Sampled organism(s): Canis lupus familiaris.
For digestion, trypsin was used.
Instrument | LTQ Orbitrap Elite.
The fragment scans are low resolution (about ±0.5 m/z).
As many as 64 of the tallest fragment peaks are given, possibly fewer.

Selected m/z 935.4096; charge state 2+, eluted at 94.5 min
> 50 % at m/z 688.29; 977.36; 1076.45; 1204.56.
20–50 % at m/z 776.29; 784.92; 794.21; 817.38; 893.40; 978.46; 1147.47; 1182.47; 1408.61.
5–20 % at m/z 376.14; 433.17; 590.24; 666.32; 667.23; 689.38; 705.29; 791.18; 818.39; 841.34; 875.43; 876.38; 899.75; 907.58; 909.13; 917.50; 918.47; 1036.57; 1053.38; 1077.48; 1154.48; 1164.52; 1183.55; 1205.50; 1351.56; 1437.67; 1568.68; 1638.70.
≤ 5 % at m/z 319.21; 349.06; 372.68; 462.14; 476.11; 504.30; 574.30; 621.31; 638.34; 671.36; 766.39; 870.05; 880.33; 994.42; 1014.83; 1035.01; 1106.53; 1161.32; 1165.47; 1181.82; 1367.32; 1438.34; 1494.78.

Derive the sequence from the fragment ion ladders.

Charge 2+ and m/z 935.4096 put the neutral mass of the precursor at 1868.805 Da.

y series, read from the C-terminus, starting from water plus a proton (19.018):
y? 319.21: +300.19 = perhaps H + Y, or N + W (order unknown)
y? 376.14: +56.93 = G
y? 433.17: +57.03 = G
y? 504.30: +71.13 = A
y? 688.29: +183.99 = perhaps A + L/I, or P + S (order unknown)
y? 817.38: +129.09 = E
y? 977.36: +159.98 = C(+57.02)
y? 1076.45: +99.09 = V
y? 1147.47: +71.02 = A
y? 1204.56: +57.09 = G
y? 1351.56: +147.00 = F
y? 1408.61: +57.05 = G
y? 1568.68: +160.07 = C(+57.02)
End of the y ladder to MH+: 301.13 = perhaps D + W (order unknown)

b ladder as read from the N-terminus, with a proton (1.007) as the base:
b? 462.14: +461.13 = residues left unassigned
b? 666.32: +204.18 = perhaps F + G, or G + M(+15.99) (order unknown)
b? 794.21: +127.89 = perhaps K/Q, or A + G (order unknown)
b? 893.40: +99.19 = V
b? 1053.38: +159.98 = C(+57.02)
b? 1182.47: +129.09 = E
b? 1437.67: +255.20 = perhaps R + V (order unknown)
b? 1638.70: +201.03 = perhaps N + S (order unknown)
From the last b ion up to MH+ less water: 213.10 = perhaps G + R, or N + V (order unknown)

Joining the ladders at b 1638.70 and y 319.21: 87.09 = S

Combined: {301.13}C[Carbamidomethyl]GFGAVC[Carbamidomethyl]E{183.99}AGGS{213.10}. These steps give only the mass of each gap.

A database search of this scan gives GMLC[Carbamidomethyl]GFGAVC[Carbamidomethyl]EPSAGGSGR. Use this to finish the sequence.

301.13 = GML (calculated 301.146)
183.99 = PS (calculated 184.085)
213.10 = GR (calculated 213.123)
Peptide mass: 1868.797 Da (calculated).

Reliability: firm
Labelled peaks: [(319.21, "y3"), (376.14, "y4"), (433.17, "y5"), (462.14, "b4"), (504.30, "y6"), (638.34, "a6"), (666.32, "b6"), (671.36, "y8-NH3"), (688.29, "y8"), (689.38, "y8 isotope"), (705.29, "b7-H2O"), (766.39, "a8"), (776.29, "b8-H2O"), (784.92, "y16^2+"), (794.21, "b8"), (817.38, "y9"), (818.39, "y9 isotope"), (841.34, "y17^2+"), (875.43, "b9-H2O"), (876.38, "b9-H2O isotope"), (893.40, "b9"), (977.36, "y10"), (978.46, "y10 isotope"), (1053.38, "b10"), (1076.45, "y11"), (1077.48, "y11 isotope"), (1147.47, "y12"), (1154.48, "a11"), (1164.52, "b11-H2O"), (1165.47, "b11-H2O isotope"), (1182.47, "b11"), (1183.55, "b11 isotope"), (1204.56, "y13"), (1205.50, "y13 isotope"), (1351.56, "y14"), (1408.61, "y15"), (1437.67, "b14"), (1568.68, "y16"), (1638.70, "b17")]